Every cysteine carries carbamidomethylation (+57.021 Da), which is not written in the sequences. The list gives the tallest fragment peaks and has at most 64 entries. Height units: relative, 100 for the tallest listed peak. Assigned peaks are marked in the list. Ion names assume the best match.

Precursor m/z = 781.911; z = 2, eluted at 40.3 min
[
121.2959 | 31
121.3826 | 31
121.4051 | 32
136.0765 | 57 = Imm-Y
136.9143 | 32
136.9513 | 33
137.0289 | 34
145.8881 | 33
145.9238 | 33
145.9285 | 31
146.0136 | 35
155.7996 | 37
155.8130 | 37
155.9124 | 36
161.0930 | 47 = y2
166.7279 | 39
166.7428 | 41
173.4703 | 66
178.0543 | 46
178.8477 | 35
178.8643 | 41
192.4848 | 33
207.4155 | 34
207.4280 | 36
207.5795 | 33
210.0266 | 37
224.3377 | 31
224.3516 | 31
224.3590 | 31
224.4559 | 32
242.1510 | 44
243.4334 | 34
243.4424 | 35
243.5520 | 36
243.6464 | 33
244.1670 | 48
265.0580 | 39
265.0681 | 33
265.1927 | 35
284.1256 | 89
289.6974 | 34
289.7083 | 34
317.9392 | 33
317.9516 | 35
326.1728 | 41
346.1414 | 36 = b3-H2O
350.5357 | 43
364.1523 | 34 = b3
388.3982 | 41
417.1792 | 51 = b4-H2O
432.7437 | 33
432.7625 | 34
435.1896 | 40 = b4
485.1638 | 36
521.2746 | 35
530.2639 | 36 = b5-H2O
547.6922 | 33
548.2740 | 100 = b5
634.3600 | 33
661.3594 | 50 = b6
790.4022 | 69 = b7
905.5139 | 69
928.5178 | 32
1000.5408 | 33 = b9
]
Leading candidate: EAYALIEPLMSAIAA, 0.99
Modified residues: none | Theoretical neutral mass: 1561.8062 Da | Share of listed intensity explained: 22% | Bond coverage: 7 of 14 | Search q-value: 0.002 | From protein: 6-phosphogluconate dehydrogenase, decarboxylating (gnd, Q1PUZ1) | Location: 148-162 | Precursor neutral mass: 1561.807 Da | Termini: one end was not made by the enzyme | Order taken from the database: E1-Y3, P8-L9, M10-I13

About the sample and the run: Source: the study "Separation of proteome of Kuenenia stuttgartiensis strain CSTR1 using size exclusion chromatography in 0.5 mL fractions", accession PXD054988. Sample: Candidatus Kuenenia stuttgartensis. French press lysis, SEC (Superdex 200, 100 mM ammonium bicarbonate), GAPDH internal standard, DTT/IAA, trypsin digestion, C18 desalting, nano-LC-MS/MS on Orbitrap Fusion, 60 min gradient. Sample conditions: run type: fraction series; strain: CSTR1; material: cell extract; extract: size exclusion fraction F3 (0.5 mL); fraction: F3. The proteins were cleaved with trypsin. Tandem mass spectra were obtained on Orbitrap Fusion by means of HCD fragmentation.